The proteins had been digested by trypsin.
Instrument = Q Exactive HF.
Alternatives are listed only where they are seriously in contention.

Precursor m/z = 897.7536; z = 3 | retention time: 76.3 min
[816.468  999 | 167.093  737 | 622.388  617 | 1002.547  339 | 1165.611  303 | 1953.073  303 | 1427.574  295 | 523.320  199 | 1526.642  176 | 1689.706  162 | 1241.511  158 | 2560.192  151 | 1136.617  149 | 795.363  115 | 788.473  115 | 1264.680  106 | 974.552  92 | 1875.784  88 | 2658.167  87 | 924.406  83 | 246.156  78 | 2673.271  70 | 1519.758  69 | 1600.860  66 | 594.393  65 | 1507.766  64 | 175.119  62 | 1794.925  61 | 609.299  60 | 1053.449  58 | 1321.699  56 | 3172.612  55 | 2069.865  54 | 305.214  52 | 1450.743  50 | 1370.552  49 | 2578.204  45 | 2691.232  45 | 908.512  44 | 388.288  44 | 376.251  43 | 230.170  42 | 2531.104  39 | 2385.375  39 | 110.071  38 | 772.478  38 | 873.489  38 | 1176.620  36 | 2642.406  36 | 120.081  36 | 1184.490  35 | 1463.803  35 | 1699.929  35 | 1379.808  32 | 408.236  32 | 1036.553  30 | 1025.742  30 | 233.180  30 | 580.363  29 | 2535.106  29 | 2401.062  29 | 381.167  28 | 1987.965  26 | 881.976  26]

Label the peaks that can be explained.
y(1)+ 175.12, y(2)+ 246.16, y(5)+ 609.30, y(7)+ 795.36, y(8)+ 924.41, y(9)+ 1053.45, y(10)+ 1184.49, y(11)+ 1241.51, y(12)+ 1370.55, y(13)+ 1427.57, y(14)+ 1526.64, y(15)+ 1689.71, y(16)+ 1875.78, y(17)+ 2069.87, b(1)+ 376.25, b(2)+ 523.32, b(3)+ 622.39, b(4)+ 816.47, b(5)+ 1002.55, b(6)+ 1165.61, b(7)+ 1264.68, b(8)+ 1321.70, b(9)+ 1450.74, b(10)+ 1507.77, a(3)+ 594.39, a(4)+ 788.47, a(5)+ 974.55, parent+ 2691.23, int H(cam)W 381.17, immonium H 110.07, immonium F 120.08, cleaved tag 305.21

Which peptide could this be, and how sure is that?
#1 (tmtpro)-AFVH(cam)WYVGEGMEEGEFSEAR (0.90)

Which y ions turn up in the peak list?
y1, y2, y5, y7, y8, y9, y10, y11, y12, y13, y14, y15, y16 and y17.

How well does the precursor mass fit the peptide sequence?
The expected m/z is 897.7538, making the error -0.2 ppm.

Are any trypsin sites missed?
Missed cleavages: none.